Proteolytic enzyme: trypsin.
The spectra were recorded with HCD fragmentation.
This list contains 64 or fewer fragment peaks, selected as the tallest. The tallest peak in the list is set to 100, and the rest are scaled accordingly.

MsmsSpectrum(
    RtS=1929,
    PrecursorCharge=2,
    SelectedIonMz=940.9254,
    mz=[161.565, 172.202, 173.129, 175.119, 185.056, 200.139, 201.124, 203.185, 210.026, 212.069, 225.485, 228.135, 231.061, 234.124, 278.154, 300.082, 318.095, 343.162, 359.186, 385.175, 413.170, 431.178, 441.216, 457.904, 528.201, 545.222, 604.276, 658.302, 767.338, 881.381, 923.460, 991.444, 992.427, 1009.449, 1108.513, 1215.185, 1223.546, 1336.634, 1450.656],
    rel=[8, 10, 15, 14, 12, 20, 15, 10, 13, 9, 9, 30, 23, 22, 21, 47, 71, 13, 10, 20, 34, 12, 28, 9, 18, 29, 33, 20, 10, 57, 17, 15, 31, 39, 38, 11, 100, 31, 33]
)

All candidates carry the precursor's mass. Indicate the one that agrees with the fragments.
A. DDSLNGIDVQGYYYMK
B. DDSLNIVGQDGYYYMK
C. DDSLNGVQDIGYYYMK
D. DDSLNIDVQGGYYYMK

D = DDSLNIDVQGGYYYMK. Looking at matched b and y ions, we get 10 for A, 12 for B, 10 for C and 15 for D.

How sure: firm
Fragment assignments: 173.129 = int(SL-CO) | 200.139 = int(LN-CO) | 201.124 = int(SL) | 228.135 = int(LN) | 231.061 = b2 | 278.154 = y2 | 300.082 = b3-H2O | 318.095 = b3 | 343.162 = int(NID) | 413.170 = b4-H2O | 431.178 = b4 | 441.216 = y3 | 528.201 = b5-NH3 | 545.222 = b5 | 604.276 = y4 | 658.302 = b6 | 767.338 = y5 | 881.381 = y7 | 992.427 = y8-NH3 | 1009.449 = y8 | 1108.513 = y9 | 1223.546 = y10 | 1336.634 = y11 | 1450.656 = y12